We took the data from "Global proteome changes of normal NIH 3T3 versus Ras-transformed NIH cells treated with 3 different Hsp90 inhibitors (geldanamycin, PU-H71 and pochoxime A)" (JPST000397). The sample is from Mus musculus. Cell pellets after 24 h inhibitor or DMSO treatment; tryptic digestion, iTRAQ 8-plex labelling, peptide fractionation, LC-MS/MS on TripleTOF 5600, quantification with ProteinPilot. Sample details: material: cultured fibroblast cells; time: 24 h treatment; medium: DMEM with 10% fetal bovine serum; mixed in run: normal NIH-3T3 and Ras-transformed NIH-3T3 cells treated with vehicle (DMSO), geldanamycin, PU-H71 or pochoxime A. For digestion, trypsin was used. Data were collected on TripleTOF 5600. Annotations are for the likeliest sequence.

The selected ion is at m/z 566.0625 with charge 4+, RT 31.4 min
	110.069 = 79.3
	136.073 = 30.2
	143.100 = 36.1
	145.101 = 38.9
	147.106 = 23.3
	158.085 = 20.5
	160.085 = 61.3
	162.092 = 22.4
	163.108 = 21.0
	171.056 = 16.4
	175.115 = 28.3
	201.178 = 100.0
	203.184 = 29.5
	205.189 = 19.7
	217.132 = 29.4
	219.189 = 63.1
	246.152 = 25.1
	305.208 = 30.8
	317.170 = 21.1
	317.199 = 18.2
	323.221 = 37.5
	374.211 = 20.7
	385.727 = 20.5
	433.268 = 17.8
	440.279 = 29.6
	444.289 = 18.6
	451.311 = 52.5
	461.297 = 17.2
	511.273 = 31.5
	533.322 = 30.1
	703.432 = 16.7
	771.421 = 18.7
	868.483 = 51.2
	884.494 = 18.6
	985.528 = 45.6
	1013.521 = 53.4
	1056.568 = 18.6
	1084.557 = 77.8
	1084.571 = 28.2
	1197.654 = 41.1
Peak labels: 110.069 is H immonium | 374.211 is y3 | 385.727 is b4²⁺ | 511.273 is y4 | 771.421 is y6 | 868.483 is y7 | 884.494 is b5 | 1013.521 is b6 | 1056.568 is a7 | 1084.571 is b7 | 1197.654 is b8
First choice: (+304.21)-RPPDNEALPVPFLHAQR
Probability correct: 0.99
Modified residues: an iTRAQ 8-plex tag on the N-terminus
Precursor mass error: -7.7 ppm
Bond coverage: 9 of 16
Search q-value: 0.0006
Protein's organism: Mus musculus